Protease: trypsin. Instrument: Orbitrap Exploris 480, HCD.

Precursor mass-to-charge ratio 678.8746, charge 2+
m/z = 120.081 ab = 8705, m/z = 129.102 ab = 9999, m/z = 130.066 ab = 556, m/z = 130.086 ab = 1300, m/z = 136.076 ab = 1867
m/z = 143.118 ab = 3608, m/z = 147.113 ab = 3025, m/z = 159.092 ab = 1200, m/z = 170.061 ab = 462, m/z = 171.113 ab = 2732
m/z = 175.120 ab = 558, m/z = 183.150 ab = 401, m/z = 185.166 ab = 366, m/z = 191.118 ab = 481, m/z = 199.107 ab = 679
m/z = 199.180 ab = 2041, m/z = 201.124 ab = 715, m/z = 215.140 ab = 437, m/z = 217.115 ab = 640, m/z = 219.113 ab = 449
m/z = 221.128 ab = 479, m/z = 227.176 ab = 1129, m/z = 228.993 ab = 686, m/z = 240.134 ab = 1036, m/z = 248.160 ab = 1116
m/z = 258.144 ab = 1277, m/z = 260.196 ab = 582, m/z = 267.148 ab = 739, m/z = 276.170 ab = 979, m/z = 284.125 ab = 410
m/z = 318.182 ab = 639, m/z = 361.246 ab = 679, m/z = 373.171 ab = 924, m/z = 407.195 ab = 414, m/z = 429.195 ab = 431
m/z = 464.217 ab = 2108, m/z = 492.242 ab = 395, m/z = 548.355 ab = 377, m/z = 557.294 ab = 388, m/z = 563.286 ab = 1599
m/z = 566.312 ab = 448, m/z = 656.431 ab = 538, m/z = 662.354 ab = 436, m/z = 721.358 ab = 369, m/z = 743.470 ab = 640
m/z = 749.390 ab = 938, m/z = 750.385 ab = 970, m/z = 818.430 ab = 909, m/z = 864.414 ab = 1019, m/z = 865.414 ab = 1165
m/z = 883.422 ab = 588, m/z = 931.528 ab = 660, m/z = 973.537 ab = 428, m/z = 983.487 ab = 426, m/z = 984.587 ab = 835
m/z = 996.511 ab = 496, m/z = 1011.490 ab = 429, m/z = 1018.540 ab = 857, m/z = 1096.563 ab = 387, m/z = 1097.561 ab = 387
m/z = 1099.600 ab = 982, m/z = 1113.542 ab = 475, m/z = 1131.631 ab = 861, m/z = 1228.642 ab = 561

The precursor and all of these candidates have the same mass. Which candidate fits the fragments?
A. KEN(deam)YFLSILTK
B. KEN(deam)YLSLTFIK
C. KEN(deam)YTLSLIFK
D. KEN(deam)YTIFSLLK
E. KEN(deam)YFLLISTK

A fits best.

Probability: 99%
Peak assignments:
ion	m/z
y1-H2O	129.102
immonium F	120.081
y1	147.113
immonium Y	136.076
y1-NH3	130.086
b2	258.144
b7-H2O	865.414
y2	248.160
b2-H2O	240.134
y9	1099.600
b3	373.171
y8	984.587
y3	361.246
b7	883.422
y10	1228.642
y6-H2O	656.431
b8	996.511